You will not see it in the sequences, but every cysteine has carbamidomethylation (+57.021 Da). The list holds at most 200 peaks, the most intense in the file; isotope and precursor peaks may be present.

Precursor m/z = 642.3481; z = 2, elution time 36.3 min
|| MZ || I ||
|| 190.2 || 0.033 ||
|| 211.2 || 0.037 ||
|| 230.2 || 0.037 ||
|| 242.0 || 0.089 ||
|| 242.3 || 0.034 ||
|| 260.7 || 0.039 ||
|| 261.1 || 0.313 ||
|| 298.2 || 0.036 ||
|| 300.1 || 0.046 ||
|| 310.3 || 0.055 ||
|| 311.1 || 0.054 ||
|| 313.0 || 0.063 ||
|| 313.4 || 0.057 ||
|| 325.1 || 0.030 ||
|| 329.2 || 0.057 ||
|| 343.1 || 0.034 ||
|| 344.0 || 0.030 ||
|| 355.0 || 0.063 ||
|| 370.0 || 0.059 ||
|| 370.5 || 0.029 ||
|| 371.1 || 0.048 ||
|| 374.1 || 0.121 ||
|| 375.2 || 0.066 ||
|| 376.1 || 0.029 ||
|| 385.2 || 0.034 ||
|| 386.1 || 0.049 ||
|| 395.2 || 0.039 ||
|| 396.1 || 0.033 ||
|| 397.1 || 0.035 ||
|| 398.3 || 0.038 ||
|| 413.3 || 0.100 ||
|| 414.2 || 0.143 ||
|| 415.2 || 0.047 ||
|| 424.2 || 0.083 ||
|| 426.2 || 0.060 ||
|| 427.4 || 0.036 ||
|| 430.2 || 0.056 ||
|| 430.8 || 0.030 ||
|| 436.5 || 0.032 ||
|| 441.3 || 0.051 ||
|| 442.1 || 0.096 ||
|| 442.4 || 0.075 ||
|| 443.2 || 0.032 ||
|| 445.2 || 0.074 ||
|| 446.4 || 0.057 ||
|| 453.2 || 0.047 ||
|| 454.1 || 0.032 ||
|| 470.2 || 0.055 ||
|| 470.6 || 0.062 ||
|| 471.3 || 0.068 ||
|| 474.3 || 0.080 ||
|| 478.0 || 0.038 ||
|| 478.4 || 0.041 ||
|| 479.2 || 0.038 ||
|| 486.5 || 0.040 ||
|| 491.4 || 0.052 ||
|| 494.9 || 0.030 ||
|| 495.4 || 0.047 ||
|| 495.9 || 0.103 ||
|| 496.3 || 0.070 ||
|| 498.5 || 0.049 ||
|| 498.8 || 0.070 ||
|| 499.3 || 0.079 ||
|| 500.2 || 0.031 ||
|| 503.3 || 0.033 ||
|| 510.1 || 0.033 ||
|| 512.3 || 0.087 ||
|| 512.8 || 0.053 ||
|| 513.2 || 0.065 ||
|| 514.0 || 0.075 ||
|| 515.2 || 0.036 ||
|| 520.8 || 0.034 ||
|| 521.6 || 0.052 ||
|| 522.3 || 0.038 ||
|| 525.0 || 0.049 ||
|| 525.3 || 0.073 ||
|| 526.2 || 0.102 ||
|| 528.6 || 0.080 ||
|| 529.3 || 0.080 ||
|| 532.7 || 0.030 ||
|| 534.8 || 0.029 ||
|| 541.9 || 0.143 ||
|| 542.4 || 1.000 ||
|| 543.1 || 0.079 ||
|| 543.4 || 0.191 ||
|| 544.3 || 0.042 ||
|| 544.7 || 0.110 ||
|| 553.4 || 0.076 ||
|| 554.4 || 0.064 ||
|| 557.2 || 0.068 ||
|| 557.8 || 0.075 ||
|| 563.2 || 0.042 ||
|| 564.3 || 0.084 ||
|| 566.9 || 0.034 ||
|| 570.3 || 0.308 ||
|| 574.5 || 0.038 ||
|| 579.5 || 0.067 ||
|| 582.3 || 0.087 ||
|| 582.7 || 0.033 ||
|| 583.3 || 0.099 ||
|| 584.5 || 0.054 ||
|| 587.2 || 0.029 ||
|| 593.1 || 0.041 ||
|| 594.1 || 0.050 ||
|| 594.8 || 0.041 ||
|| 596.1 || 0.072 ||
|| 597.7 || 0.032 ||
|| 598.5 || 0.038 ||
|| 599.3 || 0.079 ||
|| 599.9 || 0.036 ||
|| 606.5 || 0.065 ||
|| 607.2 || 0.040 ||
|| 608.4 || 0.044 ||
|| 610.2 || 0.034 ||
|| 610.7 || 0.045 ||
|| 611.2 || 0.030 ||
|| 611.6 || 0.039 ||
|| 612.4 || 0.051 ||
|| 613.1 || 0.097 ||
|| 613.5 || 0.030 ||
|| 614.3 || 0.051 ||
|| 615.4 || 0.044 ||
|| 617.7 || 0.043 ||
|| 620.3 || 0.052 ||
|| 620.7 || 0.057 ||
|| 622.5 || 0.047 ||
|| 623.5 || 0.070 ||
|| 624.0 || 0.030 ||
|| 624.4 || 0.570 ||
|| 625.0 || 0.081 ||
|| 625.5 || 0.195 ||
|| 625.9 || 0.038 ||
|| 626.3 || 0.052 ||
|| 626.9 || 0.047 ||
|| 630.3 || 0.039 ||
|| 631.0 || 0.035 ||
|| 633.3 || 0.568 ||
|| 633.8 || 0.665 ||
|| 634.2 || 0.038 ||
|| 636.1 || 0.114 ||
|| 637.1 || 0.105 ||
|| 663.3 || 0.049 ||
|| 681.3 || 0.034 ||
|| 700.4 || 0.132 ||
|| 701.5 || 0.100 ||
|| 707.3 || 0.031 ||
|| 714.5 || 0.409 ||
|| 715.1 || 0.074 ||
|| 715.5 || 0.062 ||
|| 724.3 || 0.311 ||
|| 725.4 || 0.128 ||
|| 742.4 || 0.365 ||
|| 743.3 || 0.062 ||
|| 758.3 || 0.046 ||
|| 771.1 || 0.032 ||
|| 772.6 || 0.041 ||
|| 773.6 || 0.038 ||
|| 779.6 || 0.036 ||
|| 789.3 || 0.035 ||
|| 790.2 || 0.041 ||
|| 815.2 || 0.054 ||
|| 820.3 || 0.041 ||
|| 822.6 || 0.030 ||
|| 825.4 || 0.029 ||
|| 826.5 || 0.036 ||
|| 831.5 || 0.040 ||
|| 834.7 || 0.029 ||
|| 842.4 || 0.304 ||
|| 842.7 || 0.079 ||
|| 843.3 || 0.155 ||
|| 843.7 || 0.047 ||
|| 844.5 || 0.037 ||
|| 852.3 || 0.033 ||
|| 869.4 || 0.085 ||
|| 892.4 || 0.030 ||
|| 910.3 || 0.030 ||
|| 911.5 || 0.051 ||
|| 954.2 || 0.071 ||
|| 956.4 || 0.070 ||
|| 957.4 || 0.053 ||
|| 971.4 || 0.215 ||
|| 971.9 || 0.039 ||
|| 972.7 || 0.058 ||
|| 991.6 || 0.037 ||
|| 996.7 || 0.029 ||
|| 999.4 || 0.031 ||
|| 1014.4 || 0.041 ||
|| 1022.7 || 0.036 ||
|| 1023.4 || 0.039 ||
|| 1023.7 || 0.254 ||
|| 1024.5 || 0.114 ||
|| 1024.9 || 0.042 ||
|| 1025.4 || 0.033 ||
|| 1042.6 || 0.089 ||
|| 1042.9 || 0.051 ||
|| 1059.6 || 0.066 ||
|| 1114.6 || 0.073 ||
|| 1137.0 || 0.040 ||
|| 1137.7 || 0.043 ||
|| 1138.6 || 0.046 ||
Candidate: VAAAEQATPALNK
Match confidence: firm
Also possible: n/a
Cleavages seen: 9 of 12
Protein: Fatty acid desaturase domain-containing protein (AB1Y20_015821, A0AB34K415)
Location: 32-44
Observed mass: 1282.682 Da
Termini: one end was not made by the enzyme
Order not shown by the fragments: V1-A3, A7-T8
Labelled peaks:
- 242.0: b3
- 261.1: y2
- 374.1: y3
- 414.2: a5
- 424.2: b5-18
- 442.1: b5
- 445.2: y4
- 542.4: y5
- 570.3: b6
- 633.8: precursor-18(2+)
- 714.5: y7
- 724.3: b8-18
- 725.4: b8-18 isotope
- 742.4: b8
- 743.3: b8 isotope
- 842.4: y8
- 971.4: y9
- 1023.7: b11
- 1042.6: y10
- 1137.7: b12

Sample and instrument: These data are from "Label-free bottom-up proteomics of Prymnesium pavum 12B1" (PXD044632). The sample derives from Prymnesium parvum. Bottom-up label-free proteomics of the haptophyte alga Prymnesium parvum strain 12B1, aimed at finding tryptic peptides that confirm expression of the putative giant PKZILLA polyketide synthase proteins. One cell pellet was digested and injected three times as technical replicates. The sample: strain: 12B1; material: lyophilized cell pellet; extract: tryptic peptides (urea/SDS lysate). Protein cleavage by trypsin. Instrument: Orbitrap Fusion (fragmentation by CID). Fragment tolerance: 0.5 m/z.